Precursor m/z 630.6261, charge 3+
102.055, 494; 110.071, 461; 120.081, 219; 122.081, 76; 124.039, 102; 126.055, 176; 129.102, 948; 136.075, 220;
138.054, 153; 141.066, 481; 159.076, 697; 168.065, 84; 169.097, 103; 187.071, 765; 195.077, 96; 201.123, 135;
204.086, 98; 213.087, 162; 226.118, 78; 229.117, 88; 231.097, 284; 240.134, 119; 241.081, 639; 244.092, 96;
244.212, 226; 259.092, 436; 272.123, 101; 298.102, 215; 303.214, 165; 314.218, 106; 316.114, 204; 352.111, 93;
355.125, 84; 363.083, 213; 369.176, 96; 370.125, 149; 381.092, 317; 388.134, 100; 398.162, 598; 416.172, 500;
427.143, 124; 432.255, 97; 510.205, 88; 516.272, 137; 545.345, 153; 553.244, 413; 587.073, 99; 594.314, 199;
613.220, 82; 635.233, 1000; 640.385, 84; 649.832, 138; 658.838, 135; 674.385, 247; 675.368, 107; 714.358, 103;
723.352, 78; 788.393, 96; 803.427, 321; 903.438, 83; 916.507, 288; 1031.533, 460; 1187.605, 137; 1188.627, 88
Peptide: GEEEEEGVDLEELERK [almost certain, 99%]
Precursor error: +1.4 ppm
Explained intensity: 42%
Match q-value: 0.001
Measured neutral mass: 1888.856 Da
Labelled peaks:
m/z 303.214: y2
m/z 432.255: y3
m/z 545.345: y4
m/z 674.385: y5
m/z 803.427: y6
m/z 916.507: y7
m/z 1031.533: y8
m/z 516.272: y8^2
m/z 594.314: y10^2
m/z 658.838: y11^2
m/z 723.352: y12^2
m/z 187.071: b2
m/z 316.114: b3
m/z 129.102: y1-18
m/z 649.832: y11-18^2
m/z 714.358: y12-18^2
m/z 298.102: b3-18
m/z 427.143: b4-18
m/z 159.076: a2
m/z 272.123: GVD internal
m/z 370.125: EEE-18 internal
m/z 388.134: EEE internal
m/z 102.055: imm E

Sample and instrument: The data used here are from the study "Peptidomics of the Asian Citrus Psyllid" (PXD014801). The sample analysed here came from Diaphorina citri. There was no protease digestion in this experiment. The spectra were recorded on Orbitrap Fusion Lumos.